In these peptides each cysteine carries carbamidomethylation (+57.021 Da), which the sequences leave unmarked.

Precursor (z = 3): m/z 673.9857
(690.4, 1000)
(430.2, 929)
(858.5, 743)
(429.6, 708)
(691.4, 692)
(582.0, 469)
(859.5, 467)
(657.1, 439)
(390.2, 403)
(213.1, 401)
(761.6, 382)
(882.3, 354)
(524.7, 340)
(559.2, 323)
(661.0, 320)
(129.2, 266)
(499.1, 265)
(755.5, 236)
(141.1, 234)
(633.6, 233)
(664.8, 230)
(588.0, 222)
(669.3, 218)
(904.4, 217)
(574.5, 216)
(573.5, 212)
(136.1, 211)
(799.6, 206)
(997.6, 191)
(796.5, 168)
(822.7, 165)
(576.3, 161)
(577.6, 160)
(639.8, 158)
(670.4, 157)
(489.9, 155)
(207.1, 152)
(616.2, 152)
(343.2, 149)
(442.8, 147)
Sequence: PDEKIEAYTDPAGGWGSAR 90%
Modified residues: none
Calculated mass: 2018.9334 Da
Error: +0.9 ppm
Backbone bonds with an ion: 8 of 18
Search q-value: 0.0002
Observed mass: 2018.935 Da
Identified fragments: 390.2 = y(4)+ | 576.3 = y(5)+ | 633.6 = y(6)+ | 690.4 = y(7)+ | 761.6 = y(8)+ | 858.5 = y(9)+ | 430.2 = y(9)++ | 904.4 = y(17)++ | 213.1 = b(2)+ | 524.7 = b(9)++ | 582.0 = b(10)++ | 657.1 = b(12)-H2O++ | 755.5 = a(7)+ | 136.1 = Imm-Y | 859.5 = y(9)+ M+1

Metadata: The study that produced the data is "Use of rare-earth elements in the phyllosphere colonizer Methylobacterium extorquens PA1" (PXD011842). Organism(s): Methylorubrum extorquens PA1. The sample: strain: PA1; material: bacterial cells; setting: in planta (Arabidopsis thaliana phyllosphere). The digesting enzyme was trypsin. Instrument: Orbitrap Fusion; fragmentation: HCD. Fragments were measured at unit resolution, so match them within 0.5 m/z.